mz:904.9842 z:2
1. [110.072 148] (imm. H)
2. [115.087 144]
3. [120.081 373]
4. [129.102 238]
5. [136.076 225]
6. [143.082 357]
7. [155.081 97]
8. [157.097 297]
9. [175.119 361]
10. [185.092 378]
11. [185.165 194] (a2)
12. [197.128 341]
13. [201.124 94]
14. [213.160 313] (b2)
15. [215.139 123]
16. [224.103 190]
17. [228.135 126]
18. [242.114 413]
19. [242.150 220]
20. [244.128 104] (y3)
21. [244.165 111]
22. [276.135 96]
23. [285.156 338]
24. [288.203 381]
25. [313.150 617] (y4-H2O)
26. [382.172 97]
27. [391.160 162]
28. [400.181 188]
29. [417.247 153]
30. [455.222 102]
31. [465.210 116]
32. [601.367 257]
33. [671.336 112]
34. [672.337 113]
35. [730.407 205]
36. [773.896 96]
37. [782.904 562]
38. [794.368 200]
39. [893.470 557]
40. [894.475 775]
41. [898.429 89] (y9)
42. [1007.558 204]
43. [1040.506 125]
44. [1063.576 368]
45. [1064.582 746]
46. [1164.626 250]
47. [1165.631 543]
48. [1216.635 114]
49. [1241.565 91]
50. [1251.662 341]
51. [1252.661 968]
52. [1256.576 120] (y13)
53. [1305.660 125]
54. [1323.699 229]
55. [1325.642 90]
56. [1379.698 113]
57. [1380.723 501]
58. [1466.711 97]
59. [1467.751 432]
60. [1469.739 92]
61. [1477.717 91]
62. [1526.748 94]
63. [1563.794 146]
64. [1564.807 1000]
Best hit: VLLNLGDSVTTDHISPAG (prob. 55%) or other (prob. 45%)
Measured neutral mass: 1807.954 Da

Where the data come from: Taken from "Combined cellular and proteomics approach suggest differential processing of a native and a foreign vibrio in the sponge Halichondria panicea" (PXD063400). Origin (species): Halichondria panicea. The sample: material: dissociated sponge cells. The proteins were cleaved with trypsin. Fragmentation by HCD; spectra measured on Q Exactive Plus.